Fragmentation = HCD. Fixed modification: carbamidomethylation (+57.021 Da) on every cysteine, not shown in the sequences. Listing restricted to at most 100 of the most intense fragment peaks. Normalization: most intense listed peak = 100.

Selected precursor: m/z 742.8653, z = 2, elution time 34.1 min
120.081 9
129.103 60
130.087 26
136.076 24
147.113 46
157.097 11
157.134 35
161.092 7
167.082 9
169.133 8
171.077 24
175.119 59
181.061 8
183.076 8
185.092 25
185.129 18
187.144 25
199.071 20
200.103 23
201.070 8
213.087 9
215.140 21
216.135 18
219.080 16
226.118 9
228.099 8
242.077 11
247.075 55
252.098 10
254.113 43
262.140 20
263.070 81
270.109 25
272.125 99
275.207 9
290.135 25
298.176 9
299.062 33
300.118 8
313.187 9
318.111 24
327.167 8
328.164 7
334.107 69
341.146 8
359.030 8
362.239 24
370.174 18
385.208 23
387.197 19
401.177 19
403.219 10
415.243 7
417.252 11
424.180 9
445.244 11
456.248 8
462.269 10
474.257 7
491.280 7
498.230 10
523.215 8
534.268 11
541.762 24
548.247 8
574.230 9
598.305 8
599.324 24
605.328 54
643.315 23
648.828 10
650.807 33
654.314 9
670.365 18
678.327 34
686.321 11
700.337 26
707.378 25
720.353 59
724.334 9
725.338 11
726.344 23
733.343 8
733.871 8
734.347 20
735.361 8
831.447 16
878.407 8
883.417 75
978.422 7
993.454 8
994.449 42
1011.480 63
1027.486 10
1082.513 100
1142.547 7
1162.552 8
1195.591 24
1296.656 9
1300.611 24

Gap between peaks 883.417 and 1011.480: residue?
Here the gap is 128.063, a match for glutamine (Q) with its residue mass of 128.059.

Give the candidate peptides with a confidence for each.
STTLAQYDNESKK
Conf.: very high, 99%

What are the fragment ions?
| m/z | ion |
|---|---|
| 129.103 | y1-H2O |
| 130.087 | y1-NH3 |
| 136.076 | imm. Y |
| 147.113 | y1 |
| 161.092 | a2 |
| 171.077 | b2-H2O |
| 262.140 | a3 |
| 272.125 | b3-H2O |
| 275.207 | y2 |
| 290.135 | b3 |
| 313.187 | LAQ internal |
| 362.239 | y3 |
| 385.208 | b4-H2O |
| 403.219 | b4 |
| 456.248 | b5-H2O |
| 474.257 | b5 |
| 491.280 | y4 |
| 541.762 | y9²⁺ |
| 598.305 | y10²⁺ |
| 605.328 | y5 |
| 648.828 | y11²⁺ |
| 720.353 | y6 |
| 733.871 | p-H2O²⁺ |
| 734.347 | p-NH3²⁺ |
| 883.417 | y7 |
| 993.454 | y8-H2O |
| 994.449 | b9 |
| 1011.480 | y8 |
| 1082.513 | y9 |
| 1195.591 | y10 |
| 1296.656 | y11 |